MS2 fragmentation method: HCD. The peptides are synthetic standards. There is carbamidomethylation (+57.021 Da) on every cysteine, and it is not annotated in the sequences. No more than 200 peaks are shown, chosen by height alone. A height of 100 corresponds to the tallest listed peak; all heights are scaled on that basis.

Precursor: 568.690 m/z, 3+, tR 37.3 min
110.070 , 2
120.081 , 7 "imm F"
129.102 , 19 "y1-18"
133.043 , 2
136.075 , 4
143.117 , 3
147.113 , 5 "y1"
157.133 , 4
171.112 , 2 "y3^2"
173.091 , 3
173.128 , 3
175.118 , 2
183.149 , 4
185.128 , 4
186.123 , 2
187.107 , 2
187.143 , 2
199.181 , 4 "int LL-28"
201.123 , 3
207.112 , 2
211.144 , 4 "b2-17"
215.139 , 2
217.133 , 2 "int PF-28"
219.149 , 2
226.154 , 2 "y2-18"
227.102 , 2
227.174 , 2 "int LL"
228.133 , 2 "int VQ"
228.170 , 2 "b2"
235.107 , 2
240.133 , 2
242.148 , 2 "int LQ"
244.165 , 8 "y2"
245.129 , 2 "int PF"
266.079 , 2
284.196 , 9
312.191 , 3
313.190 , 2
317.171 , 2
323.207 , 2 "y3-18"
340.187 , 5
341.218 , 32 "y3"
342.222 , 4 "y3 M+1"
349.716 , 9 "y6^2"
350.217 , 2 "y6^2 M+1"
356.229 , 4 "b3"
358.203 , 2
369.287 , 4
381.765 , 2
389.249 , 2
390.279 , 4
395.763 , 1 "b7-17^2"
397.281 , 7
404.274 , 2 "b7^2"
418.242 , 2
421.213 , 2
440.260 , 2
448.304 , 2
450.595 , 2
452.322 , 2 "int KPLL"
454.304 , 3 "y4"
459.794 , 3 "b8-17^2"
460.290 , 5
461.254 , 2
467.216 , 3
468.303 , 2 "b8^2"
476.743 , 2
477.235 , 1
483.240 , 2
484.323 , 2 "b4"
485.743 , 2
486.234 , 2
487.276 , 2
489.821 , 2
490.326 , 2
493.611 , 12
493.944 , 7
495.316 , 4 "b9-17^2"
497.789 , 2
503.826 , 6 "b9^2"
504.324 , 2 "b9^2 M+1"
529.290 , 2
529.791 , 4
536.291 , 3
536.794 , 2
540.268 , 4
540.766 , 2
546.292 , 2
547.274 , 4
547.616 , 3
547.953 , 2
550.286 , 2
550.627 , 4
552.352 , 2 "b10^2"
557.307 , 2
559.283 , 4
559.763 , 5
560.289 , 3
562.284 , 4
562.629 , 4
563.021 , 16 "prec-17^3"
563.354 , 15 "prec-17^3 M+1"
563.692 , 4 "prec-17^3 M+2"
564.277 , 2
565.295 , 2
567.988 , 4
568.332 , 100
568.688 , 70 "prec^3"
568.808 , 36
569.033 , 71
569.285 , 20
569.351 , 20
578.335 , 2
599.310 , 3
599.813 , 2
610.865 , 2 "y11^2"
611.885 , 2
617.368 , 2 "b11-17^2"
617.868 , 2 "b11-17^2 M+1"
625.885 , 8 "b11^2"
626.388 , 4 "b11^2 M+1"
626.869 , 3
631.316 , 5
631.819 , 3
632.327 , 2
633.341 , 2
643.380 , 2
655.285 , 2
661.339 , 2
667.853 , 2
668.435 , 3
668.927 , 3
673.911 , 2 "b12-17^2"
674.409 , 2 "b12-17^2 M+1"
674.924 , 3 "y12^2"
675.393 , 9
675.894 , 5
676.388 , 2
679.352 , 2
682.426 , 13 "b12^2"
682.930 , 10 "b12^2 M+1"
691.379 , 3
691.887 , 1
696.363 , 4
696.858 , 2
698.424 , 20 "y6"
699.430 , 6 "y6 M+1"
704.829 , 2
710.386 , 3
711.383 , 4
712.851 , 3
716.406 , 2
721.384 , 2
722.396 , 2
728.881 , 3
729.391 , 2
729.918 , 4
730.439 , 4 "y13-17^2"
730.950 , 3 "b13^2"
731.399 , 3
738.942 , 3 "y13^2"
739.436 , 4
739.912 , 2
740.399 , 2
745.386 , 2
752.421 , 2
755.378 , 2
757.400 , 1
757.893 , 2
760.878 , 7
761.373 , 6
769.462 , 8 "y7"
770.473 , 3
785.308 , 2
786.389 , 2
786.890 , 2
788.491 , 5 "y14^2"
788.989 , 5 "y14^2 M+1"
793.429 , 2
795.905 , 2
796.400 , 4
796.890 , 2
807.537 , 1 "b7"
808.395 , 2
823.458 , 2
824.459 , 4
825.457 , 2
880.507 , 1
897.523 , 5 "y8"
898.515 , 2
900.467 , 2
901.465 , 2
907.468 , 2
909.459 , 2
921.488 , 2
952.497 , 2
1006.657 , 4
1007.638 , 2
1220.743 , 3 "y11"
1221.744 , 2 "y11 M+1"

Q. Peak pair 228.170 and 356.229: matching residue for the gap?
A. The gap comes to 128.059. The residue that fits is glutamine (Q), residue mass 128.059.

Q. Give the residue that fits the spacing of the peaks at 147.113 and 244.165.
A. The gap equals 97.052 and corresponds to proline (P), which has a residue mass of 97.053.

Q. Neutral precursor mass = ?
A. 1703.048 Da, which is the difference m/z − 1.00728 multiplied by 3.

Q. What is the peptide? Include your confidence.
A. KVQKPLLQAPFLPPK
Estimated confidence: near certain, 99%